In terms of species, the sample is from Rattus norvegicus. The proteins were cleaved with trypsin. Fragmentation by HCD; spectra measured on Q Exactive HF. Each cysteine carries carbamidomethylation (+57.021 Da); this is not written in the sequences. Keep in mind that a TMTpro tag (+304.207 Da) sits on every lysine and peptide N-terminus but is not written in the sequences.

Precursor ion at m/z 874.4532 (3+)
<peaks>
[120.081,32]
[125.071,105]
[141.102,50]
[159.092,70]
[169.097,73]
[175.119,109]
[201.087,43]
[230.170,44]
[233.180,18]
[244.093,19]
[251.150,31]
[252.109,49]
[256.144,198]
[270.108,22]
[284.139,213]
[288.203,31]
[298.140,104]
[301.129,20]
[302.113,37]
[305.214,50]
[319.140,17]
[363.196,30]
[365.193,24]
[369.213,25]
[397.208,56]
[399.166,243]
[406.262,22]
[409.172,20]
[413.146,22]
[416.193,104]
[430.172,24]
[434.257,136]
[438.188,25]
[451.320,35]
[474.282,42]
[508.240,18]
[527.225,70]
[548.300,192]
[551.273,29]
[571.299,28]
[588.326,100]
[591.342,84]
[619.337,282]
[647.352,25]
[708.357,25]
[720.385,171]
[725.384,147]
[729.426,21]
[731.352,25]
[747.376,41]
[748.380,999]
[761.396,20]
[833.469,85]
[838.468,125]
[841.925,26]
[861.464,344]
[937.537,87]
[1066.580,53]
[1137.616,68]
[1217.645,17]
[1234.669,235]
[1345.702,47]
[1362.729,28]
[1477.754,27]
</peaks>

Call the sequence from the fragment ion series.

From precursor m/z 874.4532 and charge 3+, the neutral mass comes to 2620.338 Da.

Reading from the C-terminal end, the y series starts at water plus a proton (19.018):
y1 175.119: +156.101 = R
y2 288.203: +113.084 = L/I
y3 474.282: +186.079 = W
y4 588.326: +114.044 = N
y5 725.384: +137.058 = H
y6 838.468: +113.084 = L/I
y7 937.537: +99.069 = V
y8 1066.580: +129.043 = E
y9 1137.616: +71.036 = A
y10 1234.669: +97.053 = P
y11 1362.729: +128.060 = Q
y12 1477.754: +115.025 = D
Delta (MH+ - last y): 1143.59 = a gap (residues unknown)

b ladder as read from the N-terminus, with a proton (1.007) as the base:
b1 434.257: +433.250 = E with the terminal +304.21
b2 548.300: +114.043 = N
b3 619.337: +71.037 = A
b4 748.380: +129.043 = E
b5 861.464: +113.084 = L/I

Given the precursor mass, the b ion at 861.464 and the y ion at 1477.754 break bonds that are 283.13 apart: a gap that fits P + W (order open)

That gives ENAEL[gap 283.13]DQPAEVLHNWLR; these steps do not settle the rest. L stands for leucine or isoleucine, which have the same mass.

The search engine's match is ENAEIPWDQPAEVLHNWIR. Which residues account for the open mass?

283.13: PW, 283.132 by calculation
Whole peptide: calculated 2620.336 Da, measured 2620.338.

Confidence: confident
Peaks accounted for:
141.102 int. PA-CO
159.092 Imm-W
169.097 int. PA
175.119 y1
201.087 int. AE
244.093 int. DQ
251.150 int. LH
252.109 int. HN
256.144 int. PW-CO
284.139 int. PW
288.203 y2
298.140 int. PAE
301.129 int. NW
302.113 int. WD
305.214 whole tag
363.196 y5^2
365.193 int. LHN
397.208 int. PAEV
399.166 int. PWD
406.262 a1
430.172 int. WDQ
434.257 b1
438.188 int. HNW
474.282 y3
527.225 int. PWDQ
548.300 b2
551.273 int. LHNW
571.299 y4-NH3
588.326 y4
591.342 a3
619.337 b3
647.352 int. PAEVLH
708.357 y5-NH3
720.385 a4
725.384 y5
731.352 b4-NH3
748.380 b4
833.469 a5
838.468 y6
861.464 b5
937.537 y7
1066.580 y8
1137.616 y9
1217.645 y10-NH3
1234.669 y10
1345.702 y11-NH3
1362.729 y11
1477.754 y12